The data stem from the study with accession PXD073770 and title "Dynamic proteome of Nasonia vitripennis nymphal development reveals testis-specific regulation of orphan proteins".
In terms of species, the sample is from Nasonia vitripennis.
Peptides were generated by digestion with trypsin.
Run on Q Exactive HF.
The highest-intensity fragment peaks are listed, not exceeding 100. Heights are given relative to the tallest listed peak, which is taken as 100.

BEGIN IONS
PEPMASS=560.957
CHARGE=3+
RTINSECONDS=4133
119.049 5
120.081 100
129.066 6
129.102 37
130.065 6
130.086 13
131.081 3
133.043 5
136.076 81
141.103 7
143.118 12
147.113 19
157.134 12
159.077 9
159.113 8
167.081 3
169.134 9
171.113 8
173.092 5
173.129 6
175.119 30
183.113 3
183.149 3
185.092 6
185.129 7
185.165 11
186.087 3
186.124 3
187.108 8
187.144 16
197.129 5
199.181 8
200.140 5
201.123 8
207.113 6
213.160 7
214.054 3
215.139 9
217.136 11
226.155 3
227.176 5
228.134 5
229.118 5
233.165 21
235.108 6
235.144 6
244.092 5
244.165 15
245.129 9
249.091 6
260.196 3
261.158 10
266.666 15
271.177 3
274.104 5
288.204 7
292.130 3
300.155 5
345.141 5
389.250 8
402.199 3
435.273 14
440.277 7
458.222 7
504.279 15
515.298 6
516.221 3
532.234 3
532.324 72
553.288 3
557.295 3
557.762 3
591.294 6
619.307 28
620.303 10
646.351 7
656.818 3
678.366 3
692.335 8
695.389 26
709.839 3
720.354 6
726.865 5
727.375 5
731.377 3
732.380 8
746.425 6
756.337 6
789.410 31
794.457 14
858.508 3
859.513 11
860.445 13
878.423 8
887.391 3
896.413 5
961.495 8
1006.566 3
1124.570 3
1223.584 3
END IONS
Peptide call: ASADIVYTAGIDDTLR, probability 90%
Modified residues: none; Calculated mass: 1679.8366 Da; Intensity explained: 27%; Bond coverage: 13 of 15; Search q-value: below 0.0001; Neutral mass: 1679.849 Da
Peak identities: imm. Y at 136.076, y7 at 789.410, y1 at 175.119, y5 at 619.307, y4 at 504.279, y8 at 860.445, b2 at 159.077, y9 at 961.495, y6 at 732.380, y3 at 389.250, y2 at 288.204, b5 at 458.222, b7 at 720.354, b4 at 345.141, internal SAD at 274.104, internal ADI at 300.155, y2-NH3 at 271.177, b6 at 557.295, a2 at 131.081, y3-H2O^2 at 186.124, y10 at 1124.570